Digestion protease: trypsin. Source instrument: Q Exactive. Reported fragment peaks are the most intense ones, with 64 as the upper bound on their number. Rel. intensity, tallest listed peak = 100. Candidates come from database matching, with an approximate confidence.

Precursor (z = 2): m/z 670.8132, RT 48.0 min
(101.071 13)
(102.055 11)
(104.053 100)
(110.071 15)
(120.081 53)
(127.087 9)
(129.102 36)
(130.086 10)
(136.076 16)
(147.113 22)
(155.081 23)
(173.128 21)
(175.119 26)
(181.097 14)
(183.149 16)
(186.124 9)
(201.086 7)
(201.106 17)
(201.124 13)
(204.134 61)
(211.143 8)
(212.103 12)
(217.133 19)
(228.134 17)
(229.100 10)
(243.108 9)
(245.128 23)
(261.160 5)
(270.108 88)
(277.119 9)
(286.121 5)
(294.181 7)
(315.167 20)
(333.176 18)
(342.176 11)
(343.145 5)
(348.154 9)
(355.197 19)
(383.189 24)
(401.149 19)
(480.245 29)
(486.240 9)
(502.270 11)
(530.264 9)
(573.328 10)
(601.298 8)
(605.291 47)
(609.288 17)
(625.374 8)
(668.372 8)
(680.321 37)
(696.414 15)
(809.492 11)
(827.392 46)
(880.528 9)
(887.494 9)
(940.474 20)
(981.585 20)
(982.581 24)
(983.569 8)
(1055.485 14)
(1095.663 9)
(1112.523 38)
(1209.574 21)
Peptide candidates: {"MPGDLFAEFEGK": "99%"}
PTMs: none | Theoretical neutral mass: 1339.6118 Da | Precursor error: +0.0 ppm | Share of listed intensity explained: 66% | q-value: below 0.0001 | Neutral mass: 1339.612 Da
What each peak is: y1 (147.11), y2 (204.13), y3 (333.18), y4 (480.25), y5 (609.29), y6 (680.32), y7 (827.39), y8 (940.47), y10 (1112.52), y11 (1209.57), y11++ (605.29), b2 (229.10), b3 (286.12), b4 (401.15), y1-H2O (129.10), y1-NH3 (130.09), y2-H2O (186.12), y3-H2O (315.17), a2 (201.11), int(PG-CO) (127.09), int(PG) (155.08), int(AE) (201.09), int(LF) (261.16), int(PGD) (270.11), int(EF) (277.12), int(FAE) (348.15), int(PGDL) (383.19), int(PGDLF) (530.26), int(PGDLFA) (601.30), Imm-E (102.06), Imm-M (104.05), Imm-F (120.08)
Likely interfering peptide: FPITAIASILHR, charge 2, m/z 669.90; its peaks: y1 (175.12), b2 (245.13), y5 (625.37), y6 (696.41), y7 (809.49), y8 (880.53), y9 (981.59)